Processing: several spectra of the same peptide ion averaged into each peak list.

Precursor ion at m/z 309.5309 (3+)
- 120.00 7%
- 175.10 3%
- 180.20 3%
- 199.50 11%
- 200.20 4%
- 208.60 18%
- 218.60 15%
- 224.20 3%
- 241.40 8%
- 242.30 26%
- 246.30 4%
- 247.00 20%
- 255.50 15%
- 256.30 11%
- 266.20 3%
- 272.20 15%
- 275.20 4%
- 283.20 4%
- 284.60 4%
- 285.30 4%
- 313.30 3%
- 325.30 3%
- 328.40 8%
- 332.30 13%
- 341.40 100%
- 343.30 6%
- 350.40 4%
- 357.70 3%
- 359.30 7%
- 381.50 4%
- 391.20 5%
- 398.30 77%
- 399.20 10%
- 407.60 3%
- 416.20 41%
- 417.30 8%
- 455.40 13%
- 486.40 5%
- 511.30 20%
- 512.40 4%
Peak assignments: y_1+ (175.10) | y_2+ (272.20) | y_3+ (359.30) | y_4+ (416.20) | y_4++ (208.60) | y_7++ (350.40) | b_3+ (341.40) | b_4+ (398.30) | b_5+ (511.30) | b_7++ (328.40) | a_3+ (313.30) | b_4++ or y_4-H2O++ (199.50) | b_4+ isotope (399.20) | y_4+ isotope (417.30) | b_5+ isotope (512.40)
Putative peptide: KVIGIGSPR
Match probability: 99%
Other contenders: none
Calculated mass: 925.5709 Da; Explained intensity: 63%; Protein match: NADH-quinone oxidoreductase subunit G (nuoG, P33602); Taxon: Escherichia coli

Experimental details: The sample was prepared from Escherichia coli. How were the ions fragmented? By CID. Fragments were measured at unit resolution, so match them within 0.5 m/z.